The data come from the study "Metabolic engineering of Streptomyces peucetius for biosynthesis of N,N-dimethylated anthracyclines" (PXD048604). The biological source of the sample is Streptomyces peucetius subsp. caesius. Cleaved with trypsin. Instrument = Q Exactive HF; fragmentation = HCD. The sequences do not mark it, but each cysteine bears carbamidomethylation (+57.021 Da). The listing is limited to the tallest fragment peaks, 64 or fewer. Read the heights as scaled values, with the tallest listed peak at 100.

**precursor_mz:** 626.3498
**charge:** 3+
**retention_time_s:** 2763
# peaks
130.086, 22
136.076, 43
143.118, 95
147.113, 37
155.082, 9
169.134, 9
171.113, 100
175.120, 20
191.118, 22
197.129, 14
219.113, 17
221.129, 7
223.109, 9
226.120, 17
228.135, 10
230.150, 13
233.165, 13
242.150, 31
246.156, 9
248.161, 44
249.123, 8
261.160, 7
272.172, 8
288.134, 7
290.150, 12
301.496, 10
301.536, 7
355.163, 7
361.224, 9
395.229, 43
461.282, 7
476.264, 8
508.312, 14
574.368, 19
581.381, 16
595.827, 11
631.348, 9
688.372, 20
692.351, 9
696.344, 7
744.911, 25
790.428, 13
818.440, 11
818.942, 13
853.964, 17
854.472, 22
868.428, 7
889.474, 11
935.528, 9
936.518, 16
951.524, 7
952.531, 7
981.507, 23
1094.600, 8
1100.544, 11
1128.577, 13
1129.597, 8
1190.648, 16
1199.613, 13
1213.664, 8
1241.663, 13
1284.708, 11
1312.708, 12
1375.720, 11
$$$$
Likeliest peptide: VAAFINAPSRNEVIFTK (99%)
Modifications: none
Intensity explained: 61%
Bonds covered: 11 of 16
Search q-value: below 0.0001
Labelled peaks: 171.113 -> b2, 143.118 -> a2, 248.161 -> y2, 395.229 -> y3, 147.113 -> y1, 242.150 -> b3, 744.911 -> y13(2+), 191.118 -> internal AF-CO, 130.086 -> y1-NH3, 854.472 -> y15(2+) isotope, 688.372 -> y12(2+), 219.113 -> internal AF, 853.964 -> y15(2+), 1190.648 -> y10, 508.312 -> y4, 230.150 -> y2-H2O, 233.165 -> internal FI-CO, 818.942 -> y14(2+) isotope, 290.150 -> internal AAF, 595.827 -> y10(2+), 1375.720 -> y12, 889.474 -> y16(2+), 818.440 -> y14(2+), 228.135 -> internal IN, 631.348 -> y11(2+), 249.123 -> internal FT, 221.129 -> internal FT-CO, 261.160 -> internal FI